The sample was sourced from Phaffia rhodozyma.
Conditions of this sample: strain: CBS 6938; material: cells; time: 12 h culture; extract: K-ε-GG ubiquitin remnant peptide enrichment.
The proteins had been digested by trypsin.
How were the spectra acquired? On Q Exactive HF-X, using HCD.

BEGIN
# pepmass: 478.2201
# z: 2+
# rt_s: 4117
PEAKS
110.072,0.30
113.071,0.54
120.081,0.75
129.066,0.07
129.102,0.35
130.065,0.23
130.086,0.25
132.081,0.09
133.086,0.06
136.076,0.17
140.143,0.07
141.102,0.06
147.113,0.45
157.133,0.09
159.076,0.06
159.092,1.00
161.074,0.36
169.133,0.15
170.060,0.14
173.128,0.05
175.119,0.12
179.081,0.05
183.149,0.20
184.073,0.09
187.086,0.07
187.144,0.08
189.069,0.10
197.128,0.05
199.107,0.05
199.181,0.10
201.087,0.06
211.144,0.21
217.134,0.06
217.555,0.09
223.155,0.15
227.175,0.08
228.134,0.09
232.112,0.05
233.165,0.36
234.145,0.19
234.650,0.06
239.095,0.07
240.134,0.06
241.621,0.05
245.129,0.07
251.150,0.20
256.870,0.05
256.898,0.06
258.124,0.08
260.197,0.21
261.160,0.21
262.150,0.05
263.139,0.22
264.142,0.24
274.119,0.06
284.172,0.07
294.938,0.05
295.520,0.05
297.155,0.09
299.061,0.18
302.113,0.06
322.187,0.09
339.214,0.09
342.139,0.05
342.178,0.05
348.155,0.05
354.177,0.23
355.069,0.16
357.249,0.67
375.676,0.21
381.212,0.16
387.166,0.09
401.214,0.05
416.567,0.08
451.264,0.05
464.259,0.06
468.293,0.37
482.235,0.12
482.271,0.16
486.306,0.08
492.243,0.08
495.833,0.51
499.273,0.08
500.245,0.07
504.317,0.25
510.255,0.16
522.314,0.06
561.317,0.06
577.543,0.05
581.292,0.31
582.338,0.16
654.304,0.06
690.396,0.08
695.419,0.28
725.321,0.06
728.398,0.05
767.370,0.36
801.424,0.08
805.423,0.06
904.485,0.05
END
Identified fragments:
mz,ion
147.113,y1
234.145,y2
381.212,y3
510.255,y4
581.292,y5
767.370,y6
189.069,b2
129.102,y1-H2O
130.086,y1-NH3
492.243,y4-H2O
375.676,y6-NH3^2
161.074,a2
348.155,internal AEF
387.166,internal WAE
120.081,F immonium
159.092,W immonium
Best hit: GMWAEFSK
Estimated probability: 0.99
PTMs: none
Explained intensity: 32%
Bonds covered: 6 of 7
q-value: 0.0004
Source protein: Thioredoxin-like fold (A0A0F7SXF3)
Organism: Phaffia rhodozyma
Order not shown by the fragments: G1-M2